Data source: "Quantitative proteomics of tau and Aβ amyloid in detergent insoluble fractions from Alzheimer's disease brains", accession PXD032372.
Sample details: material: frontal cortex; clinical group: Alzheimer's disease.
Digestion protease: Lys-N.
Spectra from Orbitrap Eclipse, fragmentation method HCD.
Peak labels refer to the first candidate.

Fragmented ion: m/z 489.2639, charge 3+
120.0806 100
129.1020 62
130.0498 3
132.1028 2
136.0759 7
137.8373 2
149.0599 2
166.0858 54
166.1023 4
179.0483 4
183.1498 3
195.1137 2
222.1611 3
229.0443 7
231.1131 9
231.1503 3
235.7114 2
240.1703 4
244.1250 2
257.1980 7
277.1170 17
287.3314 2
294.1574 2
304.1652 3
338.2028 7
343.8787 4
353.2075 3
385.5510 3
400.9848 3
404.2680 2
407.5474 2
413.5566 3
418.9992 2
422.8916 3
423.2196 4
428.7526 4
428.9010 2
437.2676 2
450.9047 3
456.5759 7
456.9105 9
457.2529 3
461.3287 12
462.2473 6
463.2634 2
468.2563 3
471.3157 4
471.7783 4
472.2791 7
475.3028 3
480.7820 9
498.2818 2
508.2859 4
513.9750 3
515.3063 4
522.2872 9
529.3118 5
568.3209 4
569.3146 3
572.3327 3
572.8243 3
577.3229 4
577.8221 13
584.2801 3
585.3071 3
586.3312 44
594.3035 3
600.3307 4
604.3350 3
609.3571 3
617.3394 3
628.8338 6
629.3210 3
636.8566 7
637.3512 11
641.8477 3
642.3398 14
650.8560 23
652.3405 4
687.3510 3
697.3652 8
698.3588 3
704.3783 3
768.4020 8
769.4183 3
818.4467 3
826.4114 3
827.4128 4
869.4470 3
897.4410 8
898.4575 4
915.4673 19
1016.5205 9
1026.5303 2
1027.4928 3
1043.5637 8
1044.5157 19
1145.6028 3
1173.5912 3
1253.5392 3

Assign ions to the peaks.
120.08	imm. F
129.10	b2++
166.09	y1+
240.17	b2-NH3+
257.20	b2+
277.12	y2-H2O+
294.16	b5-NH3++
404.27	b3+
428.75	b7-NH3++
437.27	b7++
471.78	b8-H2O++
472.28	b8-NH3++
475.30	b4+
480.78	b8++
529.31	b9++
577.32	b10-H2O++
577.82	b10-NH3++
586.33	b10++
604.34	b5+
641.85	b11-H2O++
642.34	b11-NH3++
650.86	b11++
1044.52	y9-H2O+

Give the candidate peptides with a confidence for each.
KKFAELRSPNEF (prob. 99%)

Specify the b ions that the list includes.
b2, b3, b4, b5, b7, b8, b9, b10 and b11.